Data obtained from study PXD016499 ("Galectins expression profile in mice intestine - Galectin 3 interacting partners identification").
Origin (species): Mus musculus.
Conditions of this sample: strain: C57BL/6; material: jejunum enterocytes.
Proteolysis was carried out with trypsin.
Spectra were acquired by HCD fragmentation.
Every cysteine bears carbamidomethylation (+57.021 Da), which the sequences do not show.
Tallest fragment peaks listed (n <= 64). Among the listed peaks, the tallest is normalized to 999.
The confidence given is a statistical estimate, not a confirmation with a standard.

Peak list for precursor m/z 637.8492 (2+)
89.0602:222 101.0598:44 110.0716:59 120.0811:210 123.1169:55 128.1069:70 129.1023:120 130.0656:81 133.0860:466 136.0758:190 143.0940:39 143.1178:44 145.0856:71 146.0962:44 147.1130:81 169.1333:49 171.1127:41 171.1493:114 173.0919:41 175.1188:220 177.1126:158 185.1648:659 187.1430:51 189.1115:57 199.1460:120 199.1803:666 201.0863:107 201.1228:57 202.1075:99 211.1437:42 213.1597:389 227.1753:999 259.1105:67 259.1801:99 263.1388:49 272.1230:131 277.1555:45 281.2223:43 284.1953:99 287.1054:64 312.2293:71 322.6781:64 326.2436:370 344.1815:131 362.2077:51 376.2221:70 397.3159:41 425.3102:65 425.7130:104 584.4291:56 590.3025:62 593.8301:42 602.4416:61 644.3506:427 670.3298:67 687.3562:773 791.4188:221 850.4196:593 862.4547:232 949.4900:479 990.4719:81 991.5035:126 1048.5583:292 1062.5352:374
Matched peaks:
- y_1, 175.1188
- y_5, 644.3506
- y_5++, 322.6781
- y_6, 791.4188
- y_7, 862.4547
- y_8, 991.5035
- y_9, 1062.5352
- b_2, 213.1597
- b_3, 284.1953
- a_2, 185.1648
- int(AEA), 272.1230
- imm F, 120.0811
Proposed sequence: LVAEAFPWVSR (confident, 99%)
PTMs: none; Molecular formula: C61H91N15O15; Monoisotopic mass: 1273.6819 Da; Backbone bonds with an ion: 6 of 10; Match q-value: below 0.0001; From protein: Molybdenum cofactor sulfurase (Mocos, Q14CH1); Organism: Mus musculus
Probably co-isolated: LLVVYPWTQR/2 at m/z 637.87, with b_2 227.1753, b_3 326.2436, b_4 425.3102, y_4 590.3025, y_5 687.3562, y_6 850.4196, y_7 949.4900, y_8 1048.5583